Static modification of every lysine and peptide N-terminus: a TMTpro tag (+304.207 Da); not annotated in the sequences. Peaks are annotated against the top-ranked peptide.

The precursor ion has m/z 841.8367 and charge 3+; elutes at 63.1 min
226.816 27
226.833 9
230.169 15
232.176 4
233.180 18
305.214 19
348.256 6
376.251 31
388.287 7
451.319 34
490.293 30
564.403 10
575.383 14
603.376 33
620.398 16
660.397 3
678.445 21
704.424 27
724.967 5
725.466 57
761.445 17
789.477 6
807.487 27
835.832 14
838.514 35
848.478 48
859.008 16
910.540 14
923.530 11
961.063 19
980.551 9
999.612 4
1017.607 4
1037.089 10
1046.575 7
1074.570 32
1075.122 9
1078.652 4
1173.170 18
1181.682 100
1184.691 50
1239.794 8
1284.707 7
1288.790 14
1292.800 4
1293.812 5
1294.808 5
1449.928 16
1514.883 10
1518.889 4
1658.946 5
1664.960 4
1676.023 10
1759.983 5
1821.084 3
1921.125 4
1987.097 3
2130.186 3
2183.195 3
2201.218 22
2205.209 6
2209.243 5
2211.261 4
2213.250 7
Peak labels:
ion	m/z
y1 +K	451.319
y2 +L	564.403
y3 +N	678.445
y4 +E	807.487
y5 +K	1239.794
y5(2+)	620.398
y7 +PL	1449.928
y7(2+)	725.466
y9 +PE	1676.023
y9(2+)	838.514
y11(2+) +GS	910.540
y12 +T	1921.125
y12(2+)	961.063
y13(2+) +I	1017.607
b1 +A	376.251
b2 +N	490.293
b3 +I	603.376
b4 +T	704.424
b5 +G	761.445
b6 +S	848.478
b8 +PE	1074.570
b10 +PL	1284.707
b11(2+) +K	859.008
b12(2+) +E	923.530
b13(2+) +N	980.551
b14(2+) +L	1037.089
y4-H2O	789.477
a1	348.256
a3	575.383
a8	1046.575
parent-H2O(3+)	835.832
int PLKENL	999.612
cleaved tag	305.214
Best candidate: ANITGSPEPLKENLK (firm)
Modified residues: only the fixed ones; Calculated mass: 2522.4890 Da; Error: -0.3 ppm; Share of listed intensity explained: 62%; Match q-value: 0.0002; Species: Bdellovibrio bacteriovorus; Neutral mass: 2522.488 Da; Order taken from the database: P7-E8, P9-L10

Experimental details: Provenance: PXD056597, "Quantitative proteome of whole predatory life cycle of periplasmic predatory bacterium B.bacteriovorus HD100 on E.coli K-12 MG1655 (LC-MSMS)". Source organism: Bdellovibrio bacteriovorus HD100. Enzyme used for proteolysis: trypsin. The data come from Orbitrap Fusion Lumos.